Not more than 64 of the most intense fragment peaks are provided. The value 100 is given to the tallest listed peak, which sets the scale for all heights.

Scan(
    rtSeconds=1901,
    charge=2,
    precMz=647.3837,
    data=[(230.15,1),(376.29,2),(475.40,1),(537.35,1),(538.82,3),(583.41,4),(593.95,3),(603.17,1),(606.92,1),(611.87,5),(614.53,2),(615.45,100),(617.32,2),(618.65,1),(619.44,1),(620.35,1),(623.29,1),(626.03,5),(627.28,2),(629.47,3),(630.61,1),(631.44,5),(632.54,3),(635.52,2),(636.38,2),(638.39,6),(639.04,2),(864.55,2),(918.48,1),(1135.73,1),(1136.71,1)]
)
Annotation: y1+ +K[TMT6plex] = 376.29, b6+ = 918.48, p-H2O++ = 638.39
Best candidate: [TMT6plex]-M[Oxidation]SNLQVK[TMT6plex]
ID confidence: 90%
Chemical formula: C50[13C]8H102N12[15N]2O16S | Theoretical neutral mass: 1292.7528 Da | Explained intensity: 5% | Backbone bonds with an ion: 1 of 6 | Protein: Kinesin-like protein KIF14 (KIF14, Q15058) | Taxon: Homo sapiens | Stretches of unproven order: M1-V6

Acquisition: The sample was prepared from Homo sapiens. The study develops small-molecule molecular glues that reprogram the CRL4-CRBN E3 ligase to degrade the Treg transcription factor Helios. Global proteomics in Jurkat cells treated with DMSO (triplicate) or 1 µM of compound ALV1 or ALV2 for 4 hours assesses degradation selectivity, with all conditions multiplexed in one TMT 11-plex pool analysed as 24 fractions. Sample details: run type: fraction series; strain: Jurkat; material: cells; health: T-cell acute lymphoblastic leukemia cell line; time: 4 hours; tmt channels: vehicle (DMSO) x3, ALV1 1 µM, ALV2 1 µM; fraction: 22. Enzyme used for proteolysis: trypsin. Spectra were acquired by CID fragmentation; the instrument was Orbitrap Fusion Lumos. Fragment tolerance: 0.5 m/z.